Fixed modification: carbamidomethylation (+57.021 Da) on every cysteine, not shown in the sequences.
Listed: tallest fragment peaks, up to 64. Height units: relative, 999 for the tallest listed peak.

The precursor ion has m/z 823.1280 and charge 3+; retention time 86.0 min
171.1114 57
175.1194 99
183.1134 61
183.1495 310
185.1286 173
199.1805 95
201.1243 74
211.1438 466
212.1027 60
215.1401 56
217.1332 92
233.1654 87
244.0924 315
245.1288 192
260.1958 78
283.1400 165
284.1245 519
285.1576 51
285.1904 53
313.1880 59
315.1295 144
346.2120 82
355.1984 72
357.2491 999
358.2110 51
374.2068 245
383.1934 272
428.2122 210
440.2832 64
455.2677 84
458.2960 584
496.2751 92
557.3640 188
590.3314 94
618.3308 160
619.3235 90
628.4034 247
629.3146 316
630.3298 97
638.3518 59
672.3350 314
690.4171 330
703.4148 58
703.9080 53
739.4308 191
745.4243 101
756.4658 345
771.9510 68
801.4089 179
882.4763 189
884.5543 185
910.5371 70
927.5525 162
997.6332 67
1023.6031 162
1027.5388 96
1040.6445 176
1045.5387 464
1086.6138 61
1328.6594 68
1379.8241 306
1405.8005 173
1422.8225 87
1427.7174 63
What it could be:
- LAQDPFPLYPGEVLK(carb)QAVTPLK (probable, 90%)
Mass error: +4.0 ppm
Explained intensity: 75%
Backbone bonds with an ion: 15 of 21
Neutral mass: 2466.362 Da
Order not shown by the fragments: L1-A2, P5-F6, P7-L8, P10-E12, L21-K22
Annotation:
171.1114 internal AV
183.1134 internal VT-H2O
183.1495 internal PL-CO
185.1286 b2
201.1243 internal VT
211.1438 internal PL
217.1332 internal PF-CO
244.0924 internal QD
245.1288 internal PF
260.1958 y2
284.1245 internal PGE
285.1904 a3
313.1880 b3
315.1295 internal AQD
357.2491 y3
358.2110 internal FPL
374.2068 internal PLY
383.1934 internal PGEV
428.2122 b4
440.2832 y4-H2O
455.2677 internal PFPL
458.2960 y4
496.2751 internal PGEVL
557.3640 y5
618.3308 internal PFPLY
628.4034 y6
672.3350 b6
703.4148 y13-NH3++
739.4308 y7-NH3
756.4658 y7
882.4763 b8
910.5371 y8-NH3
927.5525 y8
1023.6031 y9-NH3
1027.5388 b9-H2O
1040.6445 y9
1045.5387 b9
1328.6594 b12
1405.8005 y13-NH3
1422.8225 y13
1427.7174 b13

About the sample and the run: Organism: Dreissena polymorpha. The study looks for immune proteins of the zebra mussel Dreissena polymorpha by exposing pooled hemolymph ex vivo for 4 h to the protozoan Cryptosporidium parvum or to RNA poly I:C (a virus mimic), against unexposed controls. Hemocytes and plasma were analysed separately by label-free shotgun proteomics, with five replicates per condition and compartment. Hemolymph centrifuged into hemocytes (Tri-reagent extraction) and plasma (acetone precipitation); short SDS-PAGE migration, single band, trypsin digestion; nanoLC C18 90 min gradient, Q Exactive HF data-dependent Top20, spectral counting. Proteolysis: trypsin. MS/MS acquired on Q Exactive HF.